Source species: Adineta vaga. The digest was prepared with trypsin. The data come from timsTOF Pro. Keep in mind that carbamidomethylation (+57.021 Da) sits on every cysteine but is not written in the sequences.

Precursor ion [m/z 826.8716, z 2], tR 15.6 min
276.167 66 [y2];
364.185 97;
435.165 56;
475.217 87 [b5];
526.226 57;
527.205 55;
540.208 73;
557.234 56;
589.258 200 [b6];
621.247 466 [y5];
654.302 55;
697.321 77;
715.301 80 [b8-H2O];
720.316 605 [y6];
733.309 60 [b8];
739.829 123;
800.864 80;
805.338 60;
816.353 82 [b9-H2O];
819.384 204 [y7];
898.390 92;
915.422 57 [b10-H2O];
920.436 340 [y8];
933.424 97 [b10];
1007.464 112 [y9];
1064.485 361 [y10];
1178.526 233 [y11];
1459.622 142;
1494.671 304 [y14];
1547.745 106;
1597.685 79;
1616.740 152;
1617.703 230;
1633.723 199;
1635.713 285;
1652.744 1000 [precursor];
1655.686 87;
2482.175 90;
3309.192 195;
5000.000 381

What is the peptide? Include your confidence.
SATSQNGSTVVDDDTR - very high, 99%

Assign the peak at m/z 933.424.
Ion b10 is the peak at m/z 933.424: the first 10 residues (SATSQNGSTV), charge 1+.